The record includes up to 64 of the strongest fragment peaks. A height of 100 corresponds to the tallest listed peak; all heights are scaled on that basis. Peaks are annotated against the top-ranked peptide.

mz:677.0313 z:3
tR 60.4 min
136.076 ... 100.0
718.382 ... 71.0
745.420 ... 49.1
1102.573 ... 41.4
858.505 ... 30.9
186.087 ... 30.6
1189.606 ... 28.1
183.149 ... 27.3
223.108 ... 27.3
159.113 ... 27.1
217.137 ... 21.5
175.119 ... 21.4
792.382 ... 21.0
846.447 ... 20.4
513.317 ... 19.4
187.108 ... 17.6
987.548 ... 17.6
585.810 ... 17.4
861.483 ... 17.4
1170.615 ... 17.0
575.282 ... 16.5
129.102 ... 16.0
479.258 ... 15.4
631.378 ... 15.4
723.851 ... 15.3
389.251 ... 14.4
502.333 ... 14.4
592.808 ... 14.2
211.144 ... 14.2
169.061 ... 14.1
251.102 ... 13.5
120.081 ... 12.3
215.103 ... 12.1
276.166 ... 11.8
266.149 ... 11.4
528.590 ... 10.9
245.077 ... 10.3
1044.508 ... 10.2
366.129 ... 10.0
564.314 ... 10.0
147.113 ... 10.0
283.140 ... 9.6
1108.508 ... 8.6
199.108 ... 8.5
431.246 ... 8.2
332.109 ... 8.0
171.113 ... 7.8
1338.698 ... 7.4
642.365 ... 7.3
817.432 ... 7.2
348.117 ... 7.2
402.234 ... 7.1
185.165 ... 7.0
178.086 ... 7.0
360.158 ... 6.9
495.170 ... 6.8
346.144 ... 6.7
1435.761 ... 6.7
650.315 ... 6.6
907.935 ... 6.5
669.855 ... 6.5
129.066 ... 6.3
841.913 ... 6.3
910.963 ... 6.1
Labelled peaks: 120.081: Imm-F, 129.102: y1-H2O+, 147.113: y1+, 169.061: b2-NH3+, 186.087: b2+, 266.149: PPA internal, 283.140: b3+, 360.158: DPF internal, 402.234: y4+, 431.246: y8++, 575.282: PPAPPD internal, 585.810: y11++, 669.855: y13++, 718.382: y14++, 817.432: y16++, 861.483: y8+, 1170.615: y11+, 1338.698: y13+, 1435.761: y14+
Plausible peptides:
  GQPLPTPPAPPDPFKSPASK (90%)
Theoretical neutral mass: 2028.0680 Da
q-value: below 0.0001
From protein: Zinc finger protein 746 (ZNF746, Q6NUN9)
Neutral mass: 2028.072 Da
Another precursor seems to contribute: YSDELNEIITR [z=2] - 175.119: y1+, 251.102: b2+, 276.166: y2+, 366.129: b3+, 389.251: y3+, 495.170: b4+, 502.333: y4+, 631.378: y5+, 745.420: y6+, 858.505: y7+, 987.548: y8+, 1102.573: y9+, 1189.606: y10+

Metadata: The material is from Homo sapiens. Sample details: strain: HEK-293T; material: nuclear extract; extract: mNeonGreen-Trap immunoprecipitation. The proteins were cleaved with trypsin. Spectra were recorded on Orbitrap Exploris 480 using HCD fragmentation.